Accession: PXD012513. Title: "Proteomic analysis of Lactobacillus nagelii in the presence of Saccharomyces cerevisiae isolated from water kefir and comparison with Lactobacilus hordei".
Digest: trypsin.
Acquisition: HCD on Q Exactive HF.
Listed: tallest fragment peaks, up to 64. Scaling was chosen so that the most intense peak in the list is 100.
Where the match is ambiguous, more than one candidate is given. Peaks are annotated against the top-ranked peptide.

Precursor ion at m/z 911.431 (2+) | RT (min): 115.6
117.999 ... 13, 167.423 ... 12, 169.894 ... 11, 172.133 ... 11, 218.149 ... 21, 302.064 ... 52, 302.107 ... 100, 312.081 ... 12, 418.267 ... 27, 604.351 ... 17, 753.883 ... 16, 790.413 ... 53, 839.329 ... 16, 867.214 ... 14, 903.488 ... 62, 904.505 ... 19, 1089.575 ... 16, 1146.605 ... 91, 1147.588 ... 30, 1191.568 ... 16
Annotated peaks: 218.149: y2 | 418.267: y4 | 604.351: y5 | 790.413: y7 | 903.488: y8 | 1089.575: y9 | 1146.605: y10
First choice: DANNNFGWIADWSLAK, fairly confident
Mods: none
Formula: C83H116N22O25
Share of listed intensity explained: 47%
Protein match: N-acetylmuramoyl-L-alanine amidase (BSQ49_06585, A0A3Q8C9Q1)
Organism: Liquorilactobacillus hordei
Precursor neutral mass: 1820.847 Da
Order taken from the database: D1-F6, A10-D11, S13-L14, A15-K16